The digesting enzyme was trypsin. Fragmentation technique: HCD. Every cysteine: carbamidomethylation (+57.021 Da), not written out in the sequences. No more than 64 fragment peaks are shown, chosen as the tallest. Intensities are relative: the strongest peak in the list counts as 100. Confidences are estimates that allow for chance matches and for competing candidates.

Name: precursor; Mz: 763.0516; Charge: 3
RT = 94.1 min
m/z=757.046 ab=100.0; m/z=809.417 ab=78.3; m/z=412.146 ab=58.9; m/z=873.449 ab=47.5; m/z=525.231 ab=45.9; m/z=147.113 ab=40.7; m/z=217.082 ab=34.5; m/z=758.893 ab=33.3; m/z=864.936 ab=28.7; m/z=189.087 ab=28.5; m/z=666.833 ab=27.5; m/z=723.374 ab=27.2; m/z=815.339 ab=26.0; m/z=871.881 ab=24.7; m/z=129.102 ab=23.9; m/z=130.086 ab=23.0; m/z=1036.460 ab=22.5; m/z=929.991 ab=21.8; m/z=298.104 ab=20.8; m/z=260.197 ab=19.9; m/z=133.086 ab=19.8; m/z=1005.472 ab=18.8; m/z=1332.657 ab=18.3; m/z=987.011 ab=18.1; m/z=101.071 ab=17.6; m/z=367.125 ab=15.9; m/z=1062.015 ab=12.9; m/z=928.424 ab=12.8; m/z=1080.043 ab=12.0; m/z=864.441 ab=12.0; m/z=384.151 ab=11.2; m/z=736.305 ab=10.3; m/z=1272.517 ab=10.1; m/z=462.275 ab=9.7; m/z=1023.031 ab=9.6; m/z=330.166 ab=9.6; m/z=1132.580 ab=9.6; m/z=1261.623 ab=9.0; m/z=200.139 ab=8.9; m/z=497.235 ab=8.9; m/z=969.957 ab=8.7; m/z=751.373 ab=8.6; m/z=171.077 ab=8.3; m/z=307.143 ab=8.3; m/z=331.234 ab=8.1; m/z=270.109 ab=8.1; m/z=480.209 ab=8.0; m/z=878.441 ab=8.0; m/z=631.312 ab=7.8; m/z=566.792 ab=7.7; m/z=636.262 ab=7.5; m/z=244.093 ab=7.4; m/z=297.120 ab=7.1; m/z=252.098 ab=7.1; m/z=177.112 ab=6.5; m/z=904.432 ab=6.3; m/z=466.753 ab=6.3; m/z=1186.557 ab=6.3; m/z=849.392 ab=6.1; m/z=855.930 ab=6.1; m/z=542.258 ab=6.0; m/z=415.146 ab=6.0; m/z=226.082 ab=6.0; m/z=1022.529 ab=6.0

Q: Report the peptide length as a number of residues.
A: It contains 21 residues.

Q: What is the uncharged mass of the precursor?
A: From (m/z − 1.00728) × 3 we get 2286.133 Da.

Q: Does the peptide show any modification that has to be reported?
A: Yes, report deamidation on N2.

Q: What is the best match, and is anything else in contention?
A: QN[Deamidated]ANLQTAIAEAEQRGEMALK (confidence 95%)

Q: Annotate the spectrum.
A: 101.07 = a1, 129.10 = y1-18, 130.09 = y1-17, 147.11 = y1, 226.08 = b2-18, 244.09 = b2, 260.20 = y2, 297.12 = b3-18, 298.10 = b3-17, 331.23 = y3, 412.15 = b4-17, 462.28 = y4, 466.75 = y8(2+), 525.23 = b5-17, 542.26 = b5, 566.79 = y10(2+), 631.31 = y11(2+), 666.83 = y12(2+), 723.37 = y13(2+), 757.05 = prec-18(3+), 758.89 = y14(2+), 809.42 = y15(2+), 864.44 = y16-18(2+), 864.94 = y16-17(2+), 873.45 = y16(2+), 904.43 = b17-18(2+), 929.99 = y17(2+), 969.96 = b18-18(2+), 987.01 = y18(2+), 1005.47 = b19-18(2+), 1022.53 = y19(2+), 1023.03 = y19(2+) isotope, 1062.02 = b20-18(2+), 1080.04 = y20(2+), 1132.58 = y10, 1261.62 = y11, 1332.66 = y12